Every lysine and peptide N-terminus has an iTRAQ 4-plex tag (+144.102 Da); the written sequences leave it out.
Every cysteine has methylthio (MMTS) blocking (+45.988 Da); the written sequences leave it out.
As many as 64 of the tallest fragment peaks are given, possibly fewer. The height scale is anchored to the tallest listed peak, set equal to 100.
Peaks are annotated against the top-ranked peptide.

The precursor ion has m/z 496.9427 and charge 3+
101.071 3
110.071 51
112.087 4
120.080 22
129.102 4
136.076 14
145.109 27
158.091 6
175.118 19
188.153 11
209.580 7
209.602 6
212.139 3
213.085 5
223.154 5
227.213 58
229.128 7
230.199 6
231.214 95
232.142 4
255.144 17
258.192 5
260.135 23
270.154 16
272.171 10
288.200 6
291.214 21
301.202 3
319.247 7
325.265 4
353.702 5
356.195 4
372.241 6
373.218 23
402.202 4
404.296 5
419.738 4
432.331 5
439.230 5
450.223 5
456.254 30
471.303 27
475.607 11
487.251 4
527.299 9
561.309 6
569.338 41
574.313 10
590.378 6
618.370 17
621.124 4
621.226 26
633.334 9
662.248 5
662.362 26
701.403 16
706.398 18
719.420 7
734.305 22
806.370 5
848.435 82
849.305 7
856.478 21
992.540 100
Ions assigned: 175.12 -> y1, 373.22 -> y3, 633.33 -> y5, 258.19 -> b1, 471.30 -> b3, 618.37 -> b4, 719.42 -> b5, 856.48 -> b6, 158.09 -> y1-NH3, 356.20 -> y3-NH3, 456.25 -> y4-CH4SO, 569.34 -> y5-CH4SO, 706.40 -> y6-CH4SO, 701.40 -> b5-H2O, 419.74 -> b6-H2O 2+, 230.20 -> a1, 590.38 -> a4, 475.61 -> precursor-CH4SO 3+, 110.07 -> imm H, 112.09 -> imm R-NH3, 120.08 -> imm F, 145.11 -> tag ion
Best candidate: LVNFTHLM(+15.99)PTR
ID confidence: uncertain
Close rivals: LVNFTHIM(+15.99)PTR (uncertain)
These differ only by I and L, which have the same mass.
Observed mass: 1487.806 Da

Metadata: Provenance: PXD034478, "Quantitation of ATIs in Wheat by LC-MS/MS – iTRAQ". Species listed for the study: Triticum aestivum and Triticum turgidum subsp. durum. Experimental condition: material: wholemeal flour (grain); extract: total extractable protein (50% 1-propanol, Tris-HCl, DTT), tryptic peptides; itraq mix: control cultivar (114, 116) and ATI-silenced line (115, 117). Digested with trypsin. Recorded on Q Exactive HF.